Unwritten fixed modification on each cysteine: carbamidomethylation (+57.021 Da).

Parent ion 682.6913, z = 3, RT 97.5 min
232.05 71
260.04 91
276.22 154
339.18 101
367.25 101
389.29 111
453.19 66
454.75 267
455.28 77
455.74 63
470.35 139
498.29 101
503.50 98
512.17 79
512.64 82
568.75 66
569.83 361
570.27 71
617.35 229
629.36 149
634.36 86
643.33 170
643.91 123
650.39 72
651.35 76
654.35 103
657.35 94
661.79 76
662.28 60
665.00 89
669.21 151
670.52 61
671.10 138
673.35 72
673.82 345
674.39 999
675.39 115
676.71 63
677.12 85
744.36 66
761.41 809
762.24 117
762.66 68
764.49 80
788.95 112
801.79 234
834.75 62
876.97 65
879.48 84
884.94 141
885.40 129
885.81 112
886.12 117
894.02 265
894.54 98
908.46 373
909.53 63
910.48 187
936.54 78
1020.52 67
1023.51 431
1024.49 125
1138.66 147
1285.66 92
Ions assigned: 260.04 b2; 276.22 y2; 339.18 b3-18; 389.29 y3; 453.19 b4-17; 454.75 y8(2+); 470.35 b4; 512.64 b9(2+) or y9(2+); 568.75 y10(2+); 569.83 b10(2+); 617.35 y5; 634.36 b11-18(2+); 643.33 b11(2+); 657.35 y6-17; 674.39 y6; 675.39 y6 isotope; 676.71 p-18(3+); 744.36 y7-17; 761.41 y7; 762.24 y7 isotope; 764.49 b7-17; 788.95 y14(2+); 876.97 b16-18(2+); 884.94 y16-18(2+); 894.02 y16(2+); 908.46 y8; 909.53 y8 isotope; 910.48 b8; 936.54 b17(2+); 1023.51 y9; 1024.49 y9 isotope; 1138.66 b10; 1285.66 b11
First choice: MKPLPLTELDFSGNNLTR, 0.99
Monoisotopic mass: 2045.0616 Da
Precursor error: -4.6 ppm
Matched intensity: 66%
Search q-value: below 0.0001
Protein match: Uncharacterized protein (AB1Y20_018161, A0AB34JRH9)
Residues: 51-68
Neutral mass: 2045.052 Da
Order taken from the database: M1-K2, P3-L4, P5-E8

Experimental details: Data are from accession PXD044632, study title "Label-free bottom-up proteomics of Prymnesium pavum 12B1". The analysed material came from Prymnesium parvum. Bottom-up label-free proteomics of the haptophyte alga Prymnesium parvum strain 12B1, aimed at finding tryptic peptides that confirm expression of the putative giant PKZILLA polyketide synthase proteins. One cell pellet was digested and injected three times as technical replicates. The sample: strain: 12B1; material: lyophilized cell pellet; extract: tryptic peptides (urea/SDS lysate). The protein sample was treated with trypsin for digestion. The mass spectrometer used was Orbitrap Fusion, with CID as the fragmentation method. Fragments were measured at unit resolution, so match them within 0.5 m/z.